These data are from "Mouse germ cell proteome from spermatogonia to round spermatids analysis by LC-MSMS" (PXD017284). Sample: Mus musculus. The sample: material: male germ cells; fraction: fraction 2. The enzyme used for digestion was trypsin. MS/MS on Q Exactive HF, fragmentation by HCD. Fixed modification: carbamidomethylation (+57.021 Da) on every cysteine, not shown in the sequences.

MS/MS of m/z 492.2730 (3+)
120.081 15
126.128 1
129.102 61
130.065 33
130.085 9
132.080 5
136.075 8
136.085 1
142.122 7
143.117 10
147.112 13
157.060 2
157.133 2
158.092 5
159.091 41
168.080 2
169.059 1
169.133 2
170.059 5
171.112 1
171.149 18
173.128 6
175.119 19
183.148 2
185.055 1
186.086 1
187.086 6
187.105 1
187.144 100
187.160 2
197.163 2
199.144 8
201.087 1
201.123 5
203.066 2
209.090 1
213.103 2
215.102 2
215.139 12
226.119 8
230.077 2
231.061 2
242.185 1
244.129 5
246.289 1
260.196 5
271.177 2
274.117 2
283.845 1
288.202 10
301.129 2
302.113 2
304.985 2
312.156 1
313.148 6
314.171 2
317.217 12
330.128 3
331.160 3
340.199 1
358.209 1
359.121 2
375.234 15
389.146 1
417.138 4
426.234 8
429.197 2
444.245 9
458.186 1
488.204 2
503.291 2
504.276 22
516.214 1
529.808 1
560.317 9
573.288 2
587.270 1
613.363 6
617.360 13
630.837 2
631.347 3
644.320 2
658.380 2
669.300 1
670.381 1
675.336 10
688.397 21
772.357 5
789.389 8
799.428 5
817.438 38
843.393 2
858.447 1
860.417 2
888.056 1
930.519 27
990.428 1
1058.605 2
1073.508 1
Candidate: TLSDKLEALESLR
Conf.: near certain
PTMs: none; Formula: C63H111N17O23; Calculated mass: 1473.8039 Da; Mass error: -4.5 ppm; Bonds covered: 10 of 12; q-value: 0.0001; Protein: Rootletin (Crocc, Q8CJ40); Position in protein: 424-436; Observed mass: 1473.797 Da; Stretches of unproven order: T1-L2, S3-D4
Annotation: 187.144: a2, 817.438: y7, 930.519: y8, 504.276: y4, 688.397: y6, 175.119: y1, 375.234: y3, 617.360: y5, 215.139: b2, 288.202: y2, 444.245: LSDK internal, 313.148: SDK-H2O internal, 173.128: LS-CO internal, 244.129: y4-NH3^2, 158.092: y1-NH3, 201.123: LS internal, 799.428: y7-H2O, 331.160: SDK internal, 203.066: SD internal, 271.177: y2-NH3, 1058.605: y9, 658.380: b6, 630.837: y11^2, 670.381: y6-H2O, 185.055: SD-H2O internal, 529.808: y9^2, 358.209: y3-NH3, 201.087: EA internal, 242.185: KL internal, 858.447: b8
Probable co-eluting peptide: VVDDWANDGWGLK (3+), giving 147.112: y1, 199.144: b2, 260.196: y2, 314.171: b3, 317.217: y3, 429.197: b4, 560.317: y5, 789.389: y7, 860.417: y8